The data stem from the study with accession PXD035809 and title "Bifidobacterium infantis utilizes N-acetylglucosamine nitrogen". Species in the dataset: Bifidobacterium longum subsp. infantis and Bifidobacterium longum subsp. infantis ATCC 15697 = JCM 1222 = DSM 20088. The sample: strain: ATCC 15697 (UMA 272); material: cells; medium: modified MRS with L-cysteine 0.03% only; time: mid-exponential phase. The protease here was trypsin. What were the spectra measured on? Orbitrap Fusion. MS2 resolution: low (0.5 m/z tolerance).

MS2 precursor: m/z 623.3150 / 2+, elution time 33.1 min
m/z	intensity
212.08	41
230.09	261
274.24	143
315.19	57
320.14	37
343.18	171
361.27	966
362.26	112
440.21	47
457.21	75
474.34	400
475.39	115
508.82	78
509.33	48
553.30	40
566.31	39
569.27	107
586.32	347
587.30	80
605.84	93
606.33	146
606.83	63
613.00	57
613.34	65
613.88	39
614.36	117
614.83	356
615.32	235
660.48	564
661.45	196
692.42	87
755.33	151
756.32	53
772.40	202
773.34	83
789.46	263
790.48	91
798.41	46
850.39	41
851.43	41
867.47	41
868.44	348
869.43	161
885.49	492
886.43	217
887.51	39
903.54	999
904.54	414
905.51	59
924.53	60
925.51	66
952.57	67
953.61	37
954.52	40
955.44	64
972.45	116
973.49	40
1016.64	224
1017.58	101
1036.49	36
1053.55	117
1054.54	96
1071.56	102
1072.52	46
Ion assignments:
y2 +VR 274.24
y3 +S 361.27
y4 +L 474.34
y5 +W 660.48
y6 +E 789.46
y7 +N 903.54
y8 +I 1016.64
y8^2 508.82
b2 +DN 230.09
b3 +I 343.18
b4 +N 457.21
b5 +E 586.32
b6 +W 772.40
b7 +L 885.49
b8 +S 972.45
b9 +V 1071.56
b2-H2O 212.08
b4-NH3 440.21
b5-NH3 569.27
b6-NH3 755.33
b7-H2O 867.47
b7-NH3 868.44
b8-H2O 954.52
b8-NH3 955.44
b9-H2O 1053.55
a3 315.19
prec-H2O^2 614.36
y3 isotope 362.26
y4 isotope 475.39
b5 isotope 587.30
y5 isotope 661.45
b6-NH3 isotope 756.32
b6 isotope 773.34
y6 isotope 790.48
b7-NH3 isotope 869.43
b7 isotope 886.43
y7 isotope 904.54
b8 isotope 973.49
y8 isotope 1017.58
b9 isotope 1072.52
Proposed peptide: DNINEWLSVR, 99%
Mods: none
Theoretical neutral mass: 1244.6149 Da
Matched intensity: 81%
Backbone bonds with an ion: 8 of 9
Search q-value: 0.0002
Protein: Large ribosomal subunit protein uL4 (rplD, B7GND9)
Taxon: Bifidobacterium longum
Observed mass: 1244.615 Da
Order taken from the database: D1-N2